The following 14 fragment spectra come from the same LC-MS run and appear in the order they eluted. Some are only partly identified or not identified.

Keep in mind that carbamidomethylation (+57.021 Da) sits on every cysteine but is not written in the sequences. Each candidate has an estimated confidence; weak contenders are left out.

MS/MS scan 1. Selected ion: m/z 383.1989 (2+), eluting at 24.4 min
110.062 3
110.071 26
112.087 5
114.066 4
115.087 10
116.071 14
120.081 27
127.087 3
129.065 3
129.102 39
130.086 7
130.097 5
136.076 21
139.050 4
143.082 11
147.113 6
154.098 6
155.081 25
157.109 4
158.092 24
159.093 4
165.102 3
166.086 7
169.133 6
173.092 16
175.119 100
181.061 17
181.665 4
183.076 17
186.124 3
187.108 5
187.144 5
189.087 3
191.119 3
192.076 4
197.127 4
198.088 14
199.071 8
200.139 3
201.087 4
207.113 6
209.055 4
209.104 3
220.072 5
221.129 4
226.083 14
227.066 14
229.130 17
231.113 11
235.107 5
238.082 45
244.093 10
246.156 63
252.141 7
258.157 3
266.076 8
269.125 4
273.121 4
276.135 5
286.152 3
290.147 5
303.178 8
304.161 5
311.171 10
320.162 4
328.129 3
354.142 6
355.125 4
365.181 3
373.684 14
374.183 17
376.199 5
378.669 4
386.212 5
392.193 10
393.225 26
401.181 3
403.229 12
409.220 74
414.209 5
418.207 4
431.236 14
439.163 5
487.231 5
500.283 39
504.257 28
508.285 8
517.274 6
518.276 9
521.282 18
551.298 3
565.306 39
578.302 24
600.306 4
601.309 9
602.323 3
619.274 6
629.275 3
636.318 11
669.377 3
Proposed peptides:
#1 EAGVYAR (80%)
#2 none of these (20%)
Labelled peaks: 175.119 y1, 409.220 y3, 246.156 y2, 565.306 y5, 158.092 y1-NH3, 136.076 immonium Y, 229.130 y2-NH3, 183.076 b2-H2O, 173.092 a2, 392.193 y3-NH3, 508.285 y4, 112.087 immonium R-NH3, 157.109 y1-H2O, 320.162 int. GVY, 201.087 b2

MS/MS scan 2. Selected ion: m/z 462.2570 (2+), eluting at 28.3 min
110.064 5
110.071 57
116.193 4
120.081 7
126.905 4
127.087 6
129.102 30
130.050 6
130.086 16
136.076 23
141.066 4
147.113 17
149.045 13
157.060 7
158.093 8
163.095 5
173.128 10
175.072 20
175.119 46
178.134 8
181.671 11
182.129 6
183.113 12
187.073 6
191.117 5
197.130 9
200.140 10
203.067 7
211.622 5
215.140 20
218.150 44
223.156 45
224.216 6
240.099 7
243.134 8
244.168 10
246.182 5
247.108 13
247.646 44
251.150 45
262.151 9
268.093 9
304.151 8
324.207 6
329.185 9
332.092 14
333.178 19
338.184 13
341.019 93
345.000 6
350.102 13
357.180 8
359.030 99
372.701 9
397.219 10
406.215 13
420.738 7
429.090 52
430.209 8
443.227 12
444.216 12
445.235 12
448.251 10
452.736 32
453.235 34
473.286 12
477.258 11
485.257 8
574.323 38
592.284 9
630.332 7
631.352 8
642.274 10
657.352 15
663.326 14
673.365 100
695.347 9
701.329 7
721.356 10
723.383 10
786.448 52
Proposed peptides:
#1 HLAEQGLR (90%)
Calculated mass: 922.4985 Da
Bonds covered: 4 of 7
Organism: Mycobacterium tuberculosis
Order taken from the database: A3-E4, Q5-L7
Labelled peaks: 673.365 y6, 110.071 immonium H, 786.448 y7, 175.119 y1, 223.156 a2, 251.150 b2, 473.286 y4, 158.093 y1-NH3

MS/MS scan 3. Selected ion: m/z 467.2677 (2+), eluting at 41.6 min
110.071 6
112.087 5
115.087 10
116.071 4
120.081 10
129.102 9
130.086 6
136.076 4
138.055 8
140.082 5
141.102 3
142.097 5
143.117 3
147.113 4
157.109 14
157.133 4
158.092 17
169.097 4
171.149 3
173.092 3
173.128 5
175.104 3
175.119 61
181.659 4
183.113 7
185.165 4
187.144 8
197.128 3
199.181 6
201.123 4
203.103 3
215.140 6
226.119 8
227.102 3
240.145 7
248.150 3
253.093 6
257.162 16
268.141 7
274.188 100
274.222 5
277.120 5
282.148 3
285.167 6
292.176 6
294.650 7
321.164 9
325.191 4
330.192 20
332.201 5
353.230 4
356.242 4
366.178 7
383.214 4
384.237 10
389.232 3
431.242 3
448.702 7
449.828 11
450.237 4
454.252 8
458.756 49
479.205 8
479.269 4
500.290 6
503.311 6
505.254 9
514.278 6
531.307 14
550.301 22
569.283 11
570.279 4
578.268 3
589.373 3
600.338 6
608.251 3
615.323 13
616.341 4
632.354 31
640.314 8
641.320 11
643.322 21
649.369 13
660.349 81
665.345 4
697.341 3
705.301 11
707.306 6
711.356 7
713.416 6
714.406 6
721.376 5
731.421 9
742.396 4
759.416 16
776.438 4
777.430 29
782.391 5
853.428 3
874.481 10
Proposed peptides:
#1 RQVFEVR (99%)
Calculated mass: 932.5192 Da
Bonds covered: 6 of 6
Organism: Mycobacterium tuberculosis
Order taken from the database: none
Labelled peaks: 274.188 y2, 660.349 b5, 175.119 y1, 458.756 parent-NH3(2+), 632.354 a5, 777.430 y6, 550.301 y4, 643.322 b5-NH3, 158.092 y1-NH3, 257.162 y2-NH3, 759.416 b6, 531.307 b4, 157.109 y1-H2O, 649.369 y5, 384.237 b3, 120.081 immonium F, 731.421 a6, 268.141 b2-NH3, 503.311 a4, 285.167 b2, 514.278 b4-NH3, 112.087 immonium R-NH3, 277.120 int. FE, 325.191 y5(2+), 356.242 a3, 742.396 b6-NH3
Further peaks fit a co-eluting peptide: AM[Oxidation]QSLAAAADAAHR [z=3] - 383.214 y3, 454.252 y4, 569.283 y5, 640.314 y6, 711.356 y7, 782.391 y8, 853.428 y9

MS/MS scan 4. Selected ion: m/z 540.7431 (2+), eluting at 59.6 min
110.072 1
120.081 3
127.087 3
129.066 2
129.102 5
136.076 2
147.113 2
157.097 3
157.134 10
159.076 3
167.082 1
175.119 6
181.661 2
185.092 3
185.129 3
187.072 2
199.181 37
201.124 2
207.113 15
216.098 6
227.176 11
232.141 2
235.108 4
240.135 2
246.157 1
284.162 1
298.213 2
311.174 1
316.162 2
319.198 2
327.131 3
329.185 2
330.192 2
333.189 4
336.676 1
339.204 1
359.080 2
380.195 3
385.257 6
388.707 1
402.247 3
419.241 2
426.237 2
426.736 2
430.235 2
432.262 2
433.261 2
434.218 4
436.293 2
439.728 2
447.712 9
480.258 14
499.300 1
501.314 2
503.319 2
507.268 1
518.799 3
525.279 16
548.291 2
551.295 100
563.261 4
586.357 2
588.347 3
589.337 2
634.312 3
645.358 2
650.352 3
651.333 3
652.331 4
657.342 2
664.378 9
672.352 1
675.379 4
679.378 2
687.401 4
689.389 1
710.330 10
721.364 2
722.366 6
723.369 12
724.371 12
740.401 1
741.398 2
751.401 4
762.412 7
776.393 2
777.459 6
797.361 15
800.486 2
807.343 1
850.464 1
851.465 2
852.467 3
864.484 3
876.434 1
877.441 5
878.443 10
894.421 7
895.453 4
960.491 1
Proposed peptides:
#1 DAPSFEAMGR (90%)
Calculated mass: 1079.4706 Da
Bonds covered: 7 of 9
Organism: Mycobacterium tuberculosis
Order taken from the database: D1-A2, A7-M8
Labelled peaks: 797.361 y7, 710.330 y6, 447.712 y8(2+), 894.421 y8, 175.119 y1, 434.218 y4, 563.261 y5, 159.076 a2, 120.081 immonium F, 232.141 y2, 187.072 b2
Further peaks fit a co-eluting peptide: KPPLPGGDPSSSVLNR [z=3] - 402.247 y3, 436.293 b4, 501.314 y4, 588.347 y5, 675.379 y6, 762.412 b8

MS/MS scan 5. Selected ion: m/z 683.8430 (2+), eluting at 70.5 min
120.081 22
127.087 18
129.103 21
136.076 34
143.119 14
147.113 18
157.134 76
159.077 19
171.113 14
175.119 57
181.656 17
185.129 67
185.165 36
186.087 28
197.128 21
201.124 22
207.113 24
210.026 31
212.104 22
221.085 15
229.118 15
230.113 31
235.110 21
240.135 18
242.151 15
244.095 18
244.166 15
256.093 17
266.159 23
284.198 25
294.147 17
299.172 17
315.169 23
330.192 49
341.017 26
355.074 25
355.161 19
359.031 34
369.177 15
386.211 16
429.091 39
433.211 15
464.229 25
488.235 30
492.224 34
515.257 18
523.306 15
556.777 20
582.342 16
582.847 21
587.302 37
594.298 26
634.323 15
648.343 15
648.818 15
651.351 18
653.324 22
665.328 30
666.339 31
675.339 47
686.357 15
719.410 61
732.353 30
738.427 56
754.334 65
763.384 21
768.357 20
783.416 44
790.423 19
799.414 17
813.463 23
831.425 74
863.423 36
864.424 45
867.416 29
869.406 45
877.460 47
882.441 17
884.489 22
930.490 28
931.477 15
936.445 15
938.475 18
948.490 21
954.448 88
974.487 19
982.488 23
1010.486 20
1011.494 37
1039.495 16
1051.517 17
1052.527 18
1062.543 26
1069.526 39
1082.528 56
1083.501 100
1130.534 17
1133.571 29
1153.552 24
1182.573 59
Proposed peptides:
#1 ALVESLCYAGQR (99%)
Calculated mass: 1365.6711 Da
Bonds covered: 8 of 11
Organism: Mycobacterium tuberculosis
Order taken from the database: A1-L2, A9-Q11
Labelled peaks: 1083.501 y9, 954.448 y8, 157.134 a2, 185.129 b2, 754.334 y6, 1182.573 y10, 175.119 y1, 675.339 parent-NH3(2+), 136.076 immonium Y, 867.416 y7, 594.298 y5, 284.198 b3, 936.445 b8

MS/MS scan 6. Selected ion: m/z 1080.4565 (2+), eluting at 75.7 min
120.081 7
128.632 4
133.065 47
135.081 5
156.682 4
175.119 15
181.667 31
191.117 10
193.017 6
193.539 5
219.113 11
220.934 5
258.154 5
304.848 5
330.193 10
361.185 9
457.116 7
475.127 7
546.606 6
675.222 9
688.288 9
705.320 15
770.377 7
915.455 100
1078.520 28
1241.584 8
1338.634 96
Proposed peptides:
#1 FAEDDDEPYYPINTEADR (90%)
Calculated mass: 2158.8967 Da
Bonds covered: 8 of 17
Organism: Mycobacterium tuberculosis
Order taken from the database: F1-A2, E3-E7, P11-I12, N13-E15, A16-D17
Labelled peaks: 915.455 y8, 1338.634 y11, 1078.520 y9, 705.320 y6, 175.119 y1, 219.113 b2, 191.117 a2, 361.185 y3, 688.288 y6-NH3, 675.222 b6-H2O, 1241.584 y10, 120.081 immonium F

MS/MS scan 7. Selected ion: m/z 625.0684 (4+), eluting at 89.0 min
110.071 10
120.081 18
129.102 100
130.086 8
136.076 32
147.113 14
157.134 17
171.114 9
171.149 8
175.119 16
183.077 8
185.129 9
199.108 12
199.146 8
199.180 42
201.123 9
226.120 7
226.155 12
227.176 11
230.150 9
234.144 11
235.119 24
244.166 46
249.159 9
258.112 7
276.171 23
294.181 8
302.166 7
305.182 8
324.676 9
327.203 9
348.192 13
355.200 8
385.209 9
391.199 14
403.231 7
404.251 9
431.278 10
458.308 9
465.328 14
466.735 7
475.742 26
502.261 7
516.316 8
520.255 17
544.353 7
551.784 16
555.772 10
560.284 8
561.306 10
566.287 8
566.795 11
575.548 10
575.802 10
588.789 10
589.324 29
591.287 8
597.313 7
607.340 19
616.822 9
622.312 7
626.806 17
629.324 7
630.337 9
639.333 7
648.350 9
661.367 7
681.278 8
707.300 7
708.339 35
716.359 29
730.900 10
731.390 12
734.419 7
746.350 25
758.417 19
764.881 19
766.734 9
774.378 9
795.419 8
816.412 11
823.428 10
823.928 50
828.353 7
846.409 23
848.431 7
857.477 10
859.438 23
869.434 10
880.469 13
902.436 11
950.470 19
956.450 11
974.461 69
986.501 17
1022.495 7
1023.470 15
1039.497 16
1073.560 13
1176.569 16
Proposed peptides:
#1 [Acetyl]-SAPTKPHSPTFKPEPHSAANEPK (90%)
Calculated mass: 2496.2397 Da
Bonds covered: 8 of 22
Organism: Mycobacterium tuberculosis
Order taken from the database: S1-S8, P9-F11, P13-E14, P15-H16, A18-E21
Labelled peaks: 129.102 y1-H2O, 244.166 y2, 716.359 y7, 475.742 y9(2+), 950.470 y9, 120.081 immonium F, 1176.569 y11, 147.113 y1, 226.155 y2-H2O, 816.412 y15-H2O(2+), 588.789 y11(2+), 110.071 immonium H, 183.077 b2-H2O, 355.200 y3-H2O, 130.086 y1-NH3, 597.313 b11(2+), 466.735 y9-H2O(2+), 848.431 b8, 629.324 y6
Further peaks fit a co-eluting peptide: ALYLYAAAHQDDAVAQR [z=3] - 175.119 y1, 185.129 b2, 348.192 b3, 774.378 y7, 902.436 y8, 1039.497 y9

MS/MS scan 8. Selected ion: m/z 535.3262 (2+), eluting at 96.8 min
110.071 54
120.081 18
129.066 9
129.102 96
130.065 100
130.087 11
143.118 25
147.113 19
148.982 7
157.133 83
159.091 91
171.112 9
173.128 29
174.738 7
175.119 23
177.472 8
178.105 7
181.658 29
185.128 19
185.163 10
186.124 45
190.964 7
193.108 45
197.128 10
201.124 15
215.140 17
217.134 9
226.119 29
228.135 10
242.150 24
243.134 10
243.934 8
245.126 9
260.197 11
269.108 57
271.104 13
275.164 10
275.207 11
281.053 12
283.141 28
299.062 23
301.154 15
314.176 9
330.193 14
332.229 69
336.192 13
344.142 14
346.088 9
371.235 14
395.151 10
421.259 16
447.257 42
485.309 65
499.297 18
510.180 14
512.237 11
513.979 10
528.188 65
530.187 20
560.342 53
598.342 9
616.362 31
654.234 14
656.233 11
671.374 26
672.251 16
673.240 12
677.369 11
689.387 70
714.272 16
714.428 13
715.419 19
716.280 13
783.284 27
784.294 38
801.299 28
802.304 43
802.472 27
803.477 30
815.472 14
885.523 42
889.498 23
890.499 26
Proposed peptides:
#1 AIGLVMPQLK (90%)
Calculated mass: 1068.6365 Da
Bonds covered: 6 of 9
Organism: Mycobacterium tuberculosis
Order taken from the database: A1-I2, V5-M6, P7-Q8
Labelled peaks: 129.102 y1-H2O, 157.133 a2, 485.309 y4, 885.523 y8, 242.150 b3, 147.113 y1, 185.128 b2, 715.419 y6, 260.197 y2, 130.087 y1-NH3
Further peaks fit a co-eluting peptide: HMGSDWSIEIDGKK [z=3] - 269.108 b2, 275.207 y2, 332.229 y3, 447.257 y4, 528.188 b5, 560.342 y5, 689.387 y6, 714.272 b6, 801.299 b7, 802.472 y7, 889.498 y8

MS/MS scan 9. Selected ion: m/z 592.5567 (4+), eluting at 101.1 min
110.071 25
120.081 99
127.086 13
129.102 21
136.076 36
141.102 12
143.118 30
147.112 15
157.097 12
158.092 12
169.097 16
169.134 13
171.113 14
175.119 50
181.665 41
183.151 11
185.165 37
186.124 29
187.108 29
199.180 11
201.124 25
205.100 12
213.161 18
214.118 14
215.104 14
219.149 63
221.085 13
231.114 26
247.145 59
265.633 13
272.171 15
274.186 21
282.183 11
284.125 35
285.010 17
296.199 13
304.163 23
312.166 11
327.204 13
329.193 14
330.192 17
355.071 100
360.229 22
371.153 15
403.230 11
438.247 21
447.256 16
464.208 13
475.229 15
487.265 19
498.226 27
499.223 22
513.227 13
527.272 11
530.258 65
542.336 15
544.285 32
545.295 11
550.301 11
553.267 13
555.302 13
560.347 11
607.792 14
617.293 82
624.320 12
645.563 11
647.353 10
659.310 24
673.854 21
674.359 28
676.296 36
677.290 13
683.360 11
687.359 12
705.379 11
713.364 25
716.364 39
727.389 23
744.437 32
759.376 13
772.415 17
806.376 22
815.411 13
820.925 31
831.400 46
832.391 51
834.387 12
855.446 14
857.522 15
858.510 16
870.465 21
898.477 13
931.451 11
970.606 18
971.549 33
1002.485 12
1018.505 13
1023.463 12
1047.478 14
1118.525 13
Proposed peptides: unassigned

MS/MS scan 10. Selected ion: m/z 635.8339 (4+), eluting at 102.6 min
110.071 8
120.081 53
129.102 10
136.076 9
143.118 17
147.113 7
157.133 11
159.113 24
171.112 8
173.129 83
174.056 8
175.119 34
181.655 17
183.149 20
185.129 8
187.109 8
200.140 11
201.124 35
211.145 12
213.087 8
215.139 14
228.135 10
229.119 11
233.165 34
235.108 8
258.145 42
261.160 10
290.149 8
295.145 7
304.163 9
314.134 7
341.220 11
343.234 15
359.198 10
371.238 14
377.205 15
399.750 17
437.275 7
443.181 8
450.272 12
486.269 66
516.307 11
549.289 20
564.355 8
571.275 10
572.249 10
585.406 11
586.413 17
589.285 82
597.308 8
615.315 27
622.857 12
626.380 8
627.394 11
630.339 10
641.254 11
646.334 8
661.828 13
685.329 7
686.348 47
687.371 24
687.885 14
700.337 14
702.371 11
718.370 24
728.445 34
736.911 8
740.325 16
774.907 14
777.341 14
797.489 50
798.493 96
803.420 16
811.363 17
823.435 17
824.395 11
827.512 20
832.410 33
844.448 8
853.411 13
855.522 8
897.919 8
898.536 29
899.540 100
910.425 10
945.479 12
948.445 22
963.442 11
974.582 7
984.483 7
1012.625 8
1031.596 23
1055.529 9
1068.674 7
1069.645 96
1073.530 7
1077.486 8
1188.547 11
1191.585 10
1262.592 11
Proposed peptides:
#1 TGESHEVLTNVEGGVGFVTLNRPK (99%)
Calculated mass: 2539.3031 Da
Bonds covered: 12 of 23
Organism: Mycobacterium tuberculosis
Order taken from the database: T1-E6, T9-N10, G13-V15, L20-P23
Labelled peaks: 120.081 immonium F, 728.445 y6, 687.371 y13(2+), 1031.596 y9, 948.445 b19-H2O(2+), 827.512 y7, 740.325 b7, 853.411 b8, 622.857 y12(2+), 516.307 y9(2+), 627.394 y5, 641.254 b6, 129.102 y1-H2O, 110.071 immonium H, 844.448 y16(2+), 736.911 y14(2+), 147.113 y1, 974.582 y8
Further peaks fit a co-eluting peptide: LFTFHADICTLPDTEK [z=3] - 261.160 b2, 377.205 y3, 589.285 y5, 646.334 b5, 702.371 y6, 803.420 y7, 963.442 y8, 1262.592 y11

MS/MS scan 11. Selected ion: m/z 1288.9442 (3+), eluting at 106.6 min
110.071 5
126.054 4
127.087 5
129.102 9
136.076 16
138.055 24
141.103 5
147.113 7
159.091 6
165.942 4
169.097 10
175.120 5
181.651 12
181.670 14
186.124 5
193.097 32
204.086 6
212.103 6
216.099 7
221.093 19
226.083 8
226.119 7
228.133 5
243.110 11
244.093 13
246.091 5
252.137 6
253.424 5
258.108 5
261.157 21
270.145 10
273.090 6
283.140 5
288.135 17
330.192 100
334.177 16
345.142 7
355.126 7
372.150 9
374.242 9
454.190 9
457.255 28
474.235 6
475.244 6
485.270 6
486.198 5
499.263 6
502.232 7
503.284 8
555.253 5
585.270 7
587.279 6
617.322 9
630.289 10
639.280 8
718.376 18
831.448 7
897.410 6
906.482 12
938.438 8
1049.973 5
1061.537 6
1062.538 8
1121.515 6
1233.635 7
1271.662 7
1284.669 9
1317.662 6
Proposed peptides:
#1 GYLANQENVMNPATWSGTGVVASHM[Oxidation]TATEITNELNK (45%)
#2 GYLANQENVM[Oxidation]NPATWSGTGVVASHMTATEITNELNK (45%)
Too few site-determining ions to place the modification firmly.
Organism: Mycobacterium tuberculosis
Labelled peaks, taking the likeliest candidate: 193.097 a2, 261.157 y2, 221.093 b2, 718.376 y6, 334.177 b3, 136.076 immonium Y, 270.145 int. PAT, 630.289 b6-NH3, 617.322 y5, 129.102 y1-H2O, 374.242 y3, 372.150 int. NQE, 503.284 y4, 502.232 b5-NH3, 1233.635 y11, 216.099 int. GTG, 345.142 int. TNE, 147.113 y1, 252.137 int. PAT-H2O, 485.270 y4-H2O, 159.091 immonium W, 486.198 int. NQEN, 110.071 immonium H, 283.140 int. NPA

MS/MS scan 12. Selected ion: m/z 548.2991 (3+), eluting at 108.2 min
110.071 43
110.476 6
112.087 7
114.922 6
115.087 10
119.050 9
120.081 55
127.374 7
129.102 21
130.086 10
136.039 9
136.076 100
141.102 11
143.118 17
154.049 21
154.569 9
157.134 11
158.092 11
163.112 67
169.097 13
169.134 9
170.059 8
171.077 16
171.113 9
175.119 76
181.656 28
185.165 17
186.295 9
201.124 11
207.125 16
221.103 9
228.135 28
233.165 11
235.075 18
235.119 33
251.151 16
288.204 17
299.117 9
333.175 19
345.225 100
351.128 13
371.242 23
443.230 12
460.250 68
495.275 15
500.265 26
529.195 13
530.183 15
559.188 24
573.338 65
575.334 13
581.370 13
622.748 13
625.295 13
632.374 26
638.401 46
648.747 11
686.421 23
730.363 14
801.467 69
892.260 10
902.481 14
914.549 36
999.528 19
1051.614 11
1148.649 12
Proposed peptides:
#1 SM[Oxidation]LFPHLYGPLPVR (99%)
Calculated mass: 1641.8701 Da
Bonds covered: 9 of 13
Organism: Mycobacterium tuberculosis
Order taken from the database: S1-M2, L3-F4, P10-L11, P12-V13
Labelled peaks: 136.076 immonium Y, 175.119 y1, 801.467 y7, 120.081 immonium F, 638.401 y6, 110.071 immonium H, 914.549 y8, 371.242 y3, 235.075 b2, 171.077 b2-CH4SO, 495.275 int. LFPH, 581.370 y5, 1148.649 y10, 158.092 y1-NH3, 1051.614 y9, 112.087 immonium R-NH3

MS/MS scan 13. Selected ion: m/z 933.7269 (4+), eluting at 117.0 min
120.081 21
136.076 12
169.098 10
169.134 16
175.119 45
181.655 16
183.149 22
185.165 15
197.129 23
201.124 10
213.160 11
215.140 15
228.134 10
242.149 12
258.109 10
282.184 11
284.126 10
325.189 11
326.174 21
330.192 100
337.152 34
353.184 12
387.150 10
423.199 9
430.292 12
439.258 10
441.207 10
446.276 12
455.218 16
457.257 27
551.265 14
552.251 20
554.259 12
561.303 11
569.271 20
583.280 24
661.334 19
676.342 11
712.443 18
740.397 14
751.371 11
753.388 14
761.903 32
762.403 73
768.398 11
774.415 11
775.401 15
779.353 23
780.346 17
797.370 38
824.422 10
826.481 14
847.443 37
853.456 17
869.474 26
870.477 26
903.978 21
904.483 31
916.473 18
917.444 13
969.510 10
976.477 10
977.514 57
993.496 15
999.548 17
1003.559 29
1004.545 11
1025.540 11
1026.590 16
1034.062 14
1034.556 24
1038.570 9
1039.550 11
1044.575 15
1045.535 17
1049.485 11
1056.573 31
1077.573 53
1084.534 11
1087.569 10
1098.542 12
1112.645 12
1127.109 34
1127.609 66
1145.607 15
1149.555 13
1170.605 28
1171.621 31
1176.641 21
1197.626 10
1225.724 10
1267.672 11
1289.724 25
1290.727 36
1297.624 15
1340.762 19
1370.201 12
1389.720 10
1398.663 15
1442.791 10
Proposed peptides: not identified

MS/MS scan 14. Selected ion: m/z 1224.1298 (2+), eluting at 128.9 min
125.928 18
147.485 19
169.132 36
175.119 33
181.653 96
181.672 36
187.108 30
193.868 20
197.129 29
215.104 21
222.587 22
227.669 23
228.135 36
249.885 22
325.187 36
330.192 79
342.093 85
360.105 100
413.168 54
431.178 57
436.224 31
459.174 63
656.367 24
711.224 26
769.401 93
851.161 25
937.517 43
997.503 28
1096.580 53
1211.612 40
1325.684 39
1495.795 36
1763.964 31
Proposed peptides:
#1 EDDVVQPVAGILDVLDNYAFVR (90%)
Calculated mass: 2446.2380 Da
Bonds covered: 7 of 21
Organism: Mycobacterium tuberculosis
Order taken from the database: E1-D3, V5-L12, L15-D16, N17-V21
Labelled peaks: 360.105 b3, 769.401 y6, 342.093 b3-H2O, 459.174 b4, 431.178 a4, 1096.580 y9, 1211.612 y10, 228.135 int. VAG, 325.187 int. VQP, 175.119 y1, 997.503 y8

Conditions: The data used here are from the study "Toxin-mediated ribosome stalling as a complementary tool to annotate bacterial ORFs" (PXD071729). Sample from Mycobacterium tuberculosis H37Rv. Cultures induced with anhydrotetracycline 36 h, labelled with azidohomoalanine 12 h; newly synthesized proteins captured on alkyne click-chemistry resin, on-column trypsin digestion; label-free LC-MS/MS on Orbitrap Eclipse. Digestion protease: trypsin. Instrument used: Orbitrap Eclipse.